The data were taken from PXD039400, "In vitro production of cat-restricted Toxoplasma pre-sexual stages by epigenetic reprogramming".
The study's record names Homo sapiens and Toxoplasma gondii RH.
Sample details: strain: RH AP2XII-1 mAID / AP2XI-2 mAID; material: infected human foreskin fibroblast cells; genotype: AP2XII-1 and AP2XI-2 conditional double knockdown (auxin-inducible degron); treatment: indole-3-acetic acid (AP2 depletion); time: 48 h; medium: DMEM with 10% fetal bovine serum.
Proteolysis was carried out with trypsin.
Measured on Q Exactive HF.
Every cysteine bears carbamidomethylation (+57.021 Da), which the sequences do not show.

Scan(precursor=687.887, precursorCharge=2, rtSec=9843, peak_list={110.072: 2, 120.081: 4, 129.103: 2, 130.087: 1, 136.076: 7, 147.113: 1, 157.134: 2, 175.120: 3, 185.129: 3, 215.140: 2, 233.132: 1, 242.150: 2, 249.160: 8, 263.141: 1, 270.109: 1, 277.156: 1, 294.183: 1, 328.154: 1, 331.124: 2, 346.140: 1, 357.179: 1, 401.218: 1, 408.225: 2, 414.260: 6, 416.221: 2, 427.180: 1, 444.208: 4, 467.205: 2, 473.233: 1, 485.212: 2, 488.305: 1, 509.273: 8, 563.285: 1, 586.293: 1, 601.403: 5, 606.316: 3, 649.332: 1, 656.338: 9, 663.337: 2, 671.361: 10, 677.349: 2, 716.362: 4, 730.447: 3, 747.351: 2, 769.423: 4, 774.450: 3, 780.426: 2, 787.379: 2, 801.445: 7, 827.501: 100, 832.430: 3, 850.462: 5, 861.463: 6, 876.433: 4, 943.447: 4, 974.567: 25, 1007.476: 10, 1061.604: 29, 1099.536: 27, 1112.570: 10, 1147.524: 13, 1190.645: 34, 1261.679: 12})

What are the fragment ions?
175.120 y1 +R, 601.403 y5, 730.447 y6 +E, 827.501 y7 +P, 974.567 y8 +F, 1061.604 y9 +S, 1190.645 y10 +E, 1261.679 y11 +A, 185.129 b2 +IA, 157.134 a2, 215.140 TI internal, 328.154 PET internal, 120.081 Imm-F

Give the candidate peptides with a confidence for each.
IAESFPETILVR
Est. probability: 0.99

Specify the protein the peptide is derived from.
Uncharacterized protein (BN1205_029330, B9QMJ6, Toxoplasma gondii), residues 276 to 287.

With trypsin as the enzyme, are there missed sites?
None present.

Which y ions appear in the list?
y1, y5, y6, y7, y8, y9, y10 and y11.